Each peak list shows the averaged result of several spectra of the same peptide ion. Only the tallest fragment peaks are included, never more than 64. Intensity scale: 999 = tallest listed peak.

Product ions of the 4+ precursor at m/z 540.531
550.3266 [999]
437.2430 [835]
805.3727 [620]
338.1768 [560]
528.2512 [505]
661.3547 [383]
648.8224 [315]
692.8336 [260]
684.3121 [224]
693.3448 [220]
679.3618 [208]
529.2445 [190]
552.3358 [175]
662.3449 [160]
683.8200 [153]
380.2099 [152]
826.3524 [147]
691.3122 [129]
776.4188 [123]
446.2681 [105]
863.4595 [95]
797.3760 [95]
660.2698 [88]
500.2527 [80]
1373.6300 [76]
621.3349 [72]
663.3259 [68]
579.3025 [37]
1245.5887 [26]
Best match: VHQYYNILHQSPELVYR (secure, 99%)
Modified residues: none | Formula: C100H147N27O27 | Monoisotopic mass: 2158.0960 Da | Share of listed intensity explained: 80% | Backbone bonds with an ion: 11 of 16 | Residues the ladder does not order: V1-Y4, L8-Q10
Annotation: y2+ = 338.1768 | y3+ = 437.2430 | y4+ = 550.3266 | y5+ = 679.3618 | y6+ = 776.4188 | y7+ = 863.4595 | y10++ = 621.3349 | b4+ = 528.2512 | b5+ = 691.3122 | b6+ = 805.3727 | b10++ = 648.8224 | b16+++ = 662.3449 | y5-H2O+ = 661.3547 | y6-NH3++ = 380.2099 | b11-NH3++ = 683.8200 | a4+ = 500.2527 | a5+ = 663.3259 | b11-NH3++ isotope = 684.3121

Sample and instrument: Taxon: Zea mays. Fragmentation method: CID.